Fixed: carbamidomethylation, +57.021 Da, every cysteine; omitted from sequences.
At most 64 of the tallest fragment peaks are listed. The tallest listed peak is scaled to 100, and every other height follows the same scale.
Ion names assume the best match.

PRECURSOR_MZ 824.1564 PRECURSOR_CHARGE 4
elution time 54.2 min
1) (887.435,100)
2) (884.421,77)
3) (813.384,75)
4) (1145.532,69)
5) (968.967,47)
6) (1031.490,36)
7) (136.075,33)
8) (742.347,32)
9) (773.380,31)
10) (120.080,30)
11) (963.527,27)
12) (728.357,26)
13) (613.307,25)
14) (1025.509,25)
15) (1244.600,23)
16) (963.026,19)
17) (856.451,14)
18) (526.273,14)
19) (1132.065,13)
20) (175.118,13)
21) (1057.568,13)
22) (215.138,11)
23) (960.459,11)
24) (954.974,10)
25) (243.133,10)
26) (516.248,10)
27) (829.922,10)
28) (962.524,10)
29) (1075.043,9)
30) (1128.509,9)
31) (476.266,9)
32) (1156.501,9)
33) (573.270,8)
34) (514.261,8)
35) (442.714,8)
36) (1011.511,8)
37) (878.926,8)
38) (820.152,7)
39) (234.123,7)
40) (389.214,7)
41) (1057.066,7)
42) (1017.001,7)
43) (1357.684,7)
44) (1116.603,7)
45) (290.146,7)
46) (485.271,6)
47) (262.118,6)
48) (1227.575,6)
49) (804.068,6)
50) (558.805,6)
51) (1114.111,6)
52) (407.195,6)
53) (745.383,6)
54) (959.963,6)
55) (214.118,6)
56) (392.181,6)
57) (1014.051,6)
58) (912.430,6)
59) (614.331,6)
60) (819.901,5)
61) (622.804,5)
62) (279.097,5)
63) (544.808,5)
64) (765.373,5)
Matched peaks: imm(F) = 120.080; imm(Y) = 136.075; y1 = 175.118; internal VN = 214.118; internal EL-CO = 215.138; internal NF-CO = 234.123; internal EL = 243.133; internal NF = 262.118; internal DY = 279.097; y2 = 290.146; y3 = 389.214; internal IDY = 392.181; y7++ = 407.195; y8++ = 442.714; b8-H2O++ = 476.266; b8++ = 485.271; b4 = 514.261; y9++ = 516.248; y4 = 526.273; b9++ = 558.805; y10++ = 573.270; y5 = 613.307; y11++ = 622.804; b6 = 728.357; y6 = 742.347; b13++ = 773.380; b20+++ = 804.068; y7 = 813.384; prec-NH3++++ = 819.901; prec-NH3++++ 13C = 820.152; b14++ = 829.922; b7 = 856.451; b15-NH3++ = 878.926; y8 = 884.421; b15++ = 887.435; b16-H2O++ = 959.963; b16-NH3++ = 960.459; b16++ = 968.967; b17-NH3++ = 1017.001; b17++ = 1025.509; y9 = 1031.490; b18++ = 1075.043; b9 = 1116.603; y10-NH3 = 1128.509; b19++ = 1132.065; y10 = 1145.532; y11-NH3 = 1227.575; y11 = 1244.600; y12 = 1357.684
Sequence: DRELVDKLFAENDIDYLVNFAAESHVDR (99%)
PTMs: none | Elemental formula: C145H221N39O49 | Calculated mass: 3292.6000 Da | Error: -1.1 ppm | Bonds covered: 20 of 27 | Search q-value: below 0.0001 | Neutral mass: 3292.596 Da

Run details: The sample under study is from Prevotella intermedia ATCC 25611 = DSM 20706. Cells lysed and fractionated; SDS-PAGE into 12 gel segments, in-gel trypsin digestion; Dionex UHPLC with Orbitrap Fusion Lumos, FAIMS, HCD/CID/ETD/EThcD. The protein sample was treated with trypsin for digestion. Data were collected on Orbitrap Fusion Lumos.